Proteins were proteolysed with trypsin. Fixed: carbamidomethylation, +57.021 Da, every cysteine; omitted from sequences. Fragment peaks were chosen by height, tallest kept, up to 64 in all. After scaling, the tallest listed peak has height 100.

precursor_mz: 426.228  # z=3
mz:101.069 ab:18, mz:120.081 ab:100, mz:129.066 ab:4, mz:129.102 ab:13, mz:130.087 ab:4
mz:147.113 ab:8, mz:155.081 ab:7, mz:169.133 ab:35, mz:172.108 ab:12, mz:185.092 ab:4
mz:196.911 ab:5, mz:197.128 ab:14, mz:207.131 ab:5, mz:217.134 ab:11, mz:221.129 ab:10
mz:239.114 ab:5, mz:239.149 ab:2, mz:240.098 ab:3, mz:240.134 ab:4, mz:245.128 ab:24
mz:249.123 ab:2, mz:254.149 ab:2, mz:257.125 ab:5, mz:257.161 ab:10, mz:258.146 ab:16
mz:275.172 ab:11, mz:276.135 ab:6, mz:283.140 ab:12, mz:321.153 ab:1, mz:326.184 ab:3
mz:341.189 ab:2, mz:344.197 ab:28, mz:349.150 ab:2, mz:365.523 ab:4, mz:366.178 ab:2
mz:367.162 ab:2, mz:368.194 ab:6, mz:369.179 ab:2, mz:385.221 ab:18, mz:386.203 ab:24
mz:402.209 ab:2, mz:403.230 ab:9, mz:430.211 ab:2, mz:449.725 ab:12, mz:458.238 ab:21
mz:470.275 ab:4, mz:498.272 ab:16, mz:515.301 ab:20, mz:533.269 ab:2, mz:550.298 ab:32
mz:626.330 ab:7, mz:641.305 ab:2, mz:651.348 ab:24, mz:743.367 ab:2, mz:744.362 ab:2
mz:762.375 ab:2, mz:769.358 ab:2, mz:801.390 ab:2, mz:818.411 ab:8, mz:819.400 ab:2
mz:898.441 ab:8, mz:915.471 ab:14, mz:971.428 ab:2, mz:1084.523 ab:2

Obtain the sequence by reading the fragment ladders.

The precursor is at m/z 426.228, its charge is 3+, and its neutral mass is 1275.662 Da.

y ions in order from the C-terminus, measured from water plus a proton (19.018):
y1 147.113: +128.095 = K
y2 275.172: +128.059 = Q
y3 403.230: +128.058 = Q
y4 550.298: +147.068 = F
y5 651.348: +101.050 = T
How far from the last y ion to MH+? 625.32 = an open gap

b fragments, read from the N-terminus, starting with one proton (1.007):
b2 245.128: +244.121 = possibly F + P, or L/I + M
b3 344.197: +99.069 = V
b5 498.272: +154.075 = possibly G + P
b6 626.330: +128.058 = Q

These steps get as far as {244.121}V{154.075}QTFQQK, leaving the gaps open.

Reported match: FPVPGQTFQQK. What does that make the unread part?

244.121 Da is FP, whose residues add up to 244.121.
154.075 Da is PG, whose residues add up to 154.074.
The peptide's calculated mass is 1275.661 Da.

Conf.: almost certain, 98%
Ion assignments:
- 120.081: immonium F
- 169.133: int. PV-CO
- 550.298: y4
- 344.197: b3
- 386.203: y3-NH3
- 651.348: y5
- 245.128: b2
- 458.238: y8-H2O^2
- 385.221: y3-H2O
- 498.272: b5
- 258.146: y2-NH3
- 915.471: y8-H2O
- 197.128: int. PV
- 129.102: y1-H2O
- 283.140: int. PGQ
- 275.172: y2
- 217.134: a2
- 257.161: y2-H2O
- 221.129: int. TF-CO
- 403.230: y3
- 147.113: y1
- 818.411: y7-H2O
- 626.330: b6
- 155.081: int. PG
- 276.135: int. FQ
- 257.125: int. QQ
- 130.087: y1-NH3
- 470.275: a5
- 326.184: b3-H2O
- 249.123: int. TF
- 762.375: y6-NH3
- 533.269: y4-NH3
- 254.149: int. VPG
- 819.400: y7-NH3